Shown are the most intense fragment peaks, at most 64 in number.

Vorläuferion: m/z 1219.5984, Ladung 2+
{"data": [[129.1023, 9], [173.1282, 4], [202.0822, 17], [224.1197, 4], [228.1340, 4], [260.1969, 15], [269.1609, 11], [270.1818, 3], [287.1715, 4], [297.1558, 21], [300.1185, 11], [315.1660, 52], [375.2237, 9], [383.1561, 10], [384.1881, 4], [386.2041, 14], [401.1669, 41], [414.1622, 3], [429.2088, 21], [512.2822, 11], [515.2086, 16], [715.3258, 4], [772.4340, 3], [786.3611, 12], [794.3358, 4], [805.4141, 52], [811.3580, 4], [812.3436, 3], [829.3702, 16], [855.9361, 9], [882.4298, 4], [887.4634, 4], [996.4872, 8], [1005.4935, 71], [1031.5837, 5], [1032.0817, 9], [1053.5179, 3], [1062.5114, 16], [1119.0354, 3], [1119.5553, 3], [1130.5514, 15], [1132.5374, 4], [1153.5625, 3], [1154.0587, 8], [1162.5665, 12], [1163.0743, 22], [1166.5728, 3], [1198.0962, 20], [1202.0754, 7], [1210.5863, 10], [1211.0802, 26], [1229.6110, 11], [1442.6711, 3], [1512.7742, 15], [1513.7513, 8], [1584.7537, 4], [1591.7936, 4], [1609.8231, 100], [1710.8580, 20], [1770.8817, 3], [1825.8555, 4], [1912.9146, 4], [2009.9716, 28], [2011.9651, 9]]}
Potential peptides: {"[Carbamyl]-ASLNPSDTPPSVVNEDFLHDLK": "99%"}
Modified residues: carbamylation on the N-terminus | Intensity explained: 80% | Stretches of unproven order: S6-D7, P10-V12, N14-E15, F17-L18, L21-K22
Ions assigned: 129.10 [y1-H2O] | 202.08 [b2] | 228.13 [LN internal] | 260.20 [y2] | 287.17 [a3] | 297.16 [b3-H2O] | 300.12 [PSD internal] | 315.17 [b3] | 375.22 [y3] | 401.17 [PSDT internal] | 414.16 [NPSD internal] | 429.21 [b4] | 512.28 [y4] | 772.43 [y6] | 805.41 [y14^2] | 811.36 [b8-H2O] | 812.34 [b8-NH3] | 829.37 [b8] | 855.94 [y15^2] | 887.46 [y7] | 996.49 [y18-H2O^2] | 1005.49 [y18^2] | 1053.52 [y19-H2O^2] | 1062.51 [y19^2] | 1130.55 [y9] | 1153.56 [y21-H2O^2] | 1154.06 [y21-NH3^2] | 1162.57 [y21^2] | 1163.07 [y21^2 isotope] | 1210.59 [precursor-H2O^2] | 1211.08 [precursor-NH3^2] | 1229.61 [y10] | 1512.77 [y13] | 1591.79 [y14-H2O] | 1609.82 [y14] | 1710.86 [y15] | 1912.91 [y17] | 2009.97 [y18]

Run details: The analysed material came from Homo sapiens. The sample: material: cells; strain: 143B.TK- and its rho0 derivative (mixed); method: SILAC labelling, Q Exactive; silac mix: rho0 cells versus parental 143B.TK- cells. Enzyme: trypsin. Fragmentation mode: HCD.